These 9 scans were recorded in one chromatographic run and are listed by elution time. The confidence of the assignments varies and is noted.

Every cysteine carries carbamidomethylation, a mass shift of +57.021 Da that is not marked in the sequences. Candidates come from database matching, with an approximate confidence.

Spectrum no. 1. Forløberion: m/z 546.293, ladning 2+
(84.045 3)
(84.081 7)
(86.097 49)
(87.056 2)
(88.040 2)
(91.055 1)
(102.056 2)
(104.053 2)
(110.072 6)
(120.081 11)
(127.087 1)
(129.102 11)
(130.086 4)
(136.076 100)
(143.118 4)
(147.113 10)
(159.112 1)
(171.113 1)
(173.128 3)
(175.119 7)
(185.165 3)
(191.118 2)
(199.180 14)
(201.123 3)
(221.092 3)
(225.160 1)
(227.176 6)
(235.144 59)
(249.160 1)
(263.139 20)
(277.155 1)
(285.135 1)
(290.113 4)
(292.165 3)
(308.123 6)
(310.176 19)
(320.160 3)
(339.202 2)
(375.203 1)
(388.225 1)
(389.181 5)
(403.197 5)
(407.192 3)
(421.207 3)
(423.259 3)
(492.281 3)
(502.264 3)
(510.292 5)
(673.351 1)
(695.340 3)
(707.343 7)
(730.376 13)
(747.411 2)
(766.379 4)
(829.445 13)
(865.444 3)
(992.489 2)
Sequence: VYVGYSIYK - confident
Explained intensity: 76%
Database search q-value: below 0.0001
What each peak is:
y1 147.113
y2 310.176
y3 423.259
y4 510.292
y5 673.351
y6 730.376
y7 829.445
b2 263.139
y1-18 129.102
y1-17 130.086
y2-18 292.165
y4-18 492.281
a2 235.144
int SI-28 173.128
int SI 201.123
int GY 221.092
int IY-28 249.160
int IY 277.155
int GYS-18 290.113
int GYS 308.123
int YVG 320.160
int VGYS 407.192
int GYSI 421.207
immonium K-17 84.081
immonium L/I 86.097
immonium Y 136.076

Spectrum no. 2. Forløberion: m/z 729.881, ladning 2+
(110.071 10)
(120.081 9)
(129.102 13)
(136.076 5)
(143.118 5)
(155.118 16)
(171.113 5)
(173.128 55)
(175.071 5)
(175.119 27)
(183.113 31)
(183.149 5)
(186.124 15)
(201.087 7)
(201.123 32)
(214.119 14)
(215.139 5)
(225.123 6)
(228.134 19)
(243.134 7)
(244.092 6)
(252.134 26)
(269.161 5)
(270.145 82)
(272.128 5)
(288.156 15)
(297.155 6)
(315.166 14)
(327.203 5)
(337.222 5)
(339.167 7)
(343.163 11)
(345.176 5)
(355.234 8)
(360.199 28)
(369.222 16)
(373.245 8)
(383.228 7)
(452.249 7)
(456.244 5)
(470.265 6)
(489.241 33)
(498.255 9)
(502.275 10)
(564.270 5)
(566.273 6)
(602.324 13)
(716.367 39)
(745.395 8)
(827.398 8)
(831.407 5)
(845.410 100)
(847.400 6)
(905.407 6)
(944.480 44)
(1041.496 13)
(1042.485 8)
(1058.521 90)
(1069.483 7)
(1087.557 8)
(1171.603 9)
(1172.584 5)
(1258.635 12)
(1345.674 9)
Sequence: LSSINVENIEANR - confident
Explained intensity: 76%
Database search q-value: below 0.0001
What each peak is:
y1 175.119
y3 360.199
y4 489.241
y5 602.324
y6 716.367
y7 845.410
y8 944.480
y9 1058.521
y10 1171.603
y11 1258.635
y12 1345.674
b2 201.123
b3 288.156
y7-18 827.398
y9-17 1041.496
b2-18 183.113
b3-18 270.145
b4-18 383.228
b5-17 498.255
a2 173.128
int SS 175.071
int NV-28 186.124
int EA 201.087
int NV 214.119
int IE-28 215.139
int IE-18 225.123
int IN 228.134
int IE 243.134
int EN 244.092
int SIN-18 297.155
int SIN 315.166
int INV 327.203
int NVE 343.163
int INVE 456.244

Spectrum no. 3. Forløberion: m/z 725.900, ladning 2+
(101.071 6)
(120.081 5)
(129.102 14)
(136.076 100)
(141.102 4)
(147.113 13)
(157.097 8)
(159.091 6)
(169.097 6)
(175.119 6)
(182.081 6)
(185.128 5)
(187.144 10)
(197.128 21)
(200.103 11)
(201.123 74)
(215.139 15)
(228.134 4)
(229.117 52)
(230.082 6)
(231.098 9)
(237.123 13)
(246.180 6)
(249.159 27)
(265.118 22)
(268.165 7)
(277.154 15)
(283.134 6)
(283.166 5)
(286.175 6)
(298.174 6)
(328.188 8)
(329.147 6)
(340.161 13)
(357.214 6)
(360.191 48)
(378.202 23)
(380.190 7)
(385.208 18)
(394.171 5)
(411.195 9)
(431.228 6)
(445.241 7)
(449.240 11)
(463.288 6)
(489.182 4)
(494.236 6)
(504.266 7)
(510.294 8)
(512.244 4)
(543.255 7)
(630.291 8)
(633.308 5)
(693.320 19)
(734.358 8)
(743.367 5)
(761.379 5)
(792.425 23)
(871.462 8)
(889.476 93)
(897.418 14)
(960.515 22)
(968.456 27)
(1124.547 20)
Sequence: ITYIAPPGQYSIK - confident
Explained intensity: 64%
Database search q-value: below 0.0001
What each peak is:
y1 147.113
y4 510.294
y7 792.425
y8 889.476
y8^2 445.241
y9 960.515
b2 215.139
b3 378.202
y1-18 129.102
y8-18 871.462
b2-18 197.128
b3-18 360.191
a2 187.144
int AP-28 141.102
int AP 169.097
int IA 185.128
int SI 201.123
int TY-28 237.123
int YI-28 249.159
int TY 265.118
int YI 277.154
int PPGQ 380.190
int TYIA 449.240
int PPGQY 543.255
int PPGQYS 630.291
immonium Q 101.071
immonium Y 136.076
Probably co-isolated: DLVGVAYTEEEVK (2+, m/z 726.37): b2 229.117, y2 246.180, b3 328.188, b4 385.208, y4 504.266, y5 633.308, y6 734.358, y7 897.418, y8 968.456, y10 1124.547

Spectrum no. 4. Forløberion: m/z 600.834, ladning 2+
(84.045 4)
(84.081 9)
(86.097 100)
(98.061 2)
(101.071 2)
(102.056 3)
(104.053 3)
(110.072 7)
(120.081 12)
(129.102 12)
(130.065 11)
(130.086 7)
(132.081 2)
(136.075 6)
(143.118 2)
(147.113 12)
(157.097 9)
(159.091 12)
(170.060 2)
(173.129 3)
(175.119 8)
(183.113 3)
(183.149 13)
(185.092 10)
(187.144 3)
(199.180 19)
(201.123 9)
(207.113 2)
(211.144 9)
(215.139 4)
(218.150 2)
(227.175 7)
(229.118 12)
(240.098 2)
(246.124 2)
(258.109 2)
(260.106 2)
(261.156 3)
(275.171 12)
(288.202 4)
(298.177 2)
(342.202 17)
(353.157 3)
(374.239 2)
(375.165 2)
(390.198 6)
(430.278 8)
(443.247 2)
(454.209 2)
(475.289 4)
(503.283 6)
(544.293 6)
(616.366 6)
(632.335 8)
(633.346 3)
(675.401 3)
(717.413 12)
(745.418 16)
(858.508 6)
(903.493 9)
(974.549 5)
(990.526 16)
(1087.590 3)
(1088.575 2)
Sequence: LPSWTLLDGAK - confident
Explained intensity: 64%
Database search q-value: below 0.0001
What each peak is:
y1 147.113
y2 218.150
y3 275.171
y4 390.198
y5 503.283
y6 616.366
y7 717.413
y8 903.493
y9 990.526
y10^2 544.293
b2 211.144
b3 298.177
y1-18 129.102
y1-17 130.086
y2-17 201.123
y8-18^2 443.247
a2 183.149
int PS-28 157.097
int PS 185.092
int TL-28 187.144
int LL-28 199.180
int TL 215.139
int LL 227.175
int SWT 375.165
immonium K-17 84.081
immonium L/I 86.097
immonium W 159.091
Probably co-isolated: LDLILSDAALR (2+, m/z 600.35): y1 175.119, b2 229.118, y2 288.202, b3 342.202, y4 430.278, y6 632.335, y7 745.418, y8 858.508

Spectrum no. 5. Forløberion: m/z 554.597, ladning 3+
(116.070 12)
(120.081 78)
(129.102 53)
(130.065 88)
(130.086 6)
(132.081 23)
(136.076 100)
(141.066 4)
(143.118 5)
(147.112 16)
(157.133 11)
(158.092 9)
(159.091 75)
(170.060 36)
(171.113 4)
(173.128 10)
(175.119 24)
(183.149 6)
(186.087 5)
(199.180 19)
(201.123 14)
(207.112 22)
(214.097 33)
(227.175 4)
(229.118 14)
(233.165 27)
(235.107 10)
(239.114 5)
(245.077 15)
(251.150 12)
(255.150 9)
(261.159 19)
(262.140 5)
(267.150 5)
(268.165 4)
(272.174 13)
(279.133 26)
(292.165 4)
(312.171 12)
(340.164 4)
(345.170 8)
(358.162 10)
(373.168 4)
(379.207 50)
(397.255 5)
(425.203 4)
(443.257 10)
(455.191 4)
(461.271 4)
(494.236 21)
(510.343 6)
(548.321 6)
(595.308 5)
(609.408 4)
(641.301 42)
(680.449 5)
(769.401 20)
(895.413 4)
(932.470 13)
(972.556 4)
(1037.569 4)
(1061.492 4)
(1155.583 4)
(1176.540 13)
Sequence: WWLDEYKFDGFR - confident
Explained intensity: 47%
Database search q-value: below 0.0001
What each peak is:
y1 175.119
y3 379.207
y4 494.236
y5 641.301
y6 769.401
y7 932.470
y8 1061.492
y9 1176.540
b2 373.168
y1-17 158.092
a2 345.170
int LD-28 201.123
int LD 229.118
int DE 245.077
int YK 292.165
int LDE 358.162
immonium F 120.081
immonium Y 136.076
immonium W 159.091
Probably co-isolated: YSGAGAAIEYAVLHLK (3+, m/z 554.97): y1 147.112, y3 397.255, y4 510.343, y5 609.408, y6 680.449, y8 972.556

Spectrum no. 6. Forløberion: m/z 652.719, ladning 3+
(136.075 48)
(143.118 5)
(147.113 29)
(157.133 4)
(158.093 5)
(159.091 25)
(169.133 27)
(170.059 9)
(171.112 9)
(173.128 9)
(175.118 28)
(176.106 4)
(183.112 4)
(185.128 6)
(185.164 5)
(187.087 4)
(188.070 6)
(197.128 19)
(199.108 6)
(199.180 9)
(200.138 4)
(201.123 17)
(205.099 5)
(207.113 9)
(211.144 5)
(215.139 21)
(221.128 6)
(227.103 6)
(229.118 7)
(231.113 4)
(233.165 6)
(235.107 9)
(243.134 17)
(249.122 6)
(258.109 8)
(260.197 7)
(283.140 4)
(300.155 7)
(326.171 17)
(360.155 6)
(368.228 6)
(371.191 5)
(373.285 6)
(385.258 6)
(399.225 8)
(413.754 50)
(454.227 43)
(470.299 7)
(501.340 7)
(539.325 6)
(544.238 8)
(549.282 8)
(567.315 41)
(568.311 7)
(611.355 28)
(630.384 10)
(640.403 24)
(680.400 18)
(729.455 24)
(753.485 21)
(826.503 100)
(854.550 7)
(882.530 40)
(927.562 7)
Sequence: KLIDLGLEFTPVEQIIK - confident
Explained intensity: 54%
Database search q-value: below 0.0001
What each peak is:
y1 147.113
y2 260.197
y3 373.285
y4 501.340
y5 630.384
y6 729.455
y7 826.503
y7^2 413.754
y8 927.562
b4 470.299
b6 640.403
b7 753.485
b8 882.530
b3-18^2 169.133
int GLE 300.155
int PVE 326.171
int EQI 371.191
int IDLG 399.225
int PVEQ 454.227
int PVEQI 567.315
int PVEQII 680.400

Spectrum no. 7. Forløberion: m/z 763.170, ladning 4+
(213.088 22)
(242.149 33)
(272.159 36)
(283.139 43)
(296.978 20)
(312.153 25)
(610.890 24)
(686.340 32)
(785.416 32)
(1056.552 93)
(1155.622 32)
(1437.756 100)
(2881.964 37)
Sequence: TAVFVLSTLQQIDPVPGQVSALVLCHTR - tentative
What each peak is:
y5 686.340
y6 785.416
y9 1056.552
y10 1155.622
y13 1437.756
b3 272.159
int DP 213.088
int LQ 242.149
int PGQ 283.139
int DPV 312.153

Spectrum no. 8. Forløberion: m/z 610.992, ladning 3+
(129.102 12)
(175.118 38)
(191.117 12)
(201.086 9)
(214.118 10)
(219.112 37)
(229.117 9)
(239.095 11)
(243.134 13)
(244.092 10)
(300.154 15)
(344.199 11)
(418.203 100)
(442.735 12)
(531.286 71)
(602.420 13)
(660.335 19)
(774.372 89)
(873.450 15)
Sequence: FALEVVEAVVNEIGADR - fairly confident
Explained intensity: 85%
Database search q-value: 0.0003
What each peak is:
y1 175.118
y4 418.203
y5 531.286
y6 660.335
y7 774.372
b2 219.112
a2 191.117
int EA 201.086
int VN 214.118
int EV 229.117
int LE 243.134
int NE 244.092
int VEA 300.154

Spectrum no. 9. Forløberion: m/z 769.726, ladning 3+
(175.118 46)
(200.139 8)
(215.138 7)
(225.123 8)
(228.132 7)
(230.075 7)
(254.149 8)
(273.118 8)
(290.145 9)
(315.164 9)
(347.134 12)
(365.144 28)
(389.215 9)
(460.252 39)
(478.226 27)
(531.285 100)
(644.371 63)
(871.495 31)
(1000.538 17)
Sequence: YSNLVVGLNDTMENLLAAVDR - confident
Explained intensity: 95%
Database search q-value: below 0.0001
What each peak is:
y1 175.118
y2 290.145
y3 389.215
y4 460.252
y5 531.285
y6 644.371
y8 871.495
y9 1000.538
b3 365.144
b4 478.226
y2-17 273.118
b3-18 347.134
int NL-28 200.139
int NL 228.132
int ND 230.075
int SNL 315.164

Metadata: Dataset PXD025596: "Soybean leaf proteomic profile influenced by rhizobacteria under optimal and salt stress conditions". Source species: Glycine max. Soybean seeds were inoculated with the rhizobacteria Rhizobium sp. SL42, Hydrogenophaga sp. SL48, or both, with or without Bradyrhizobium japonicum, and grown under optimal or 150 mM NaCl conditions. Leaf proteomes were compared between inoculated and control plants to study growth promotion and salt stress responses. Conditions of this sample: material: leaf; setting: growth chamber, vermiculite; time: 28 days after planting. Digestion protease: trypsin. Spectra were acquired on Q Exactive HF.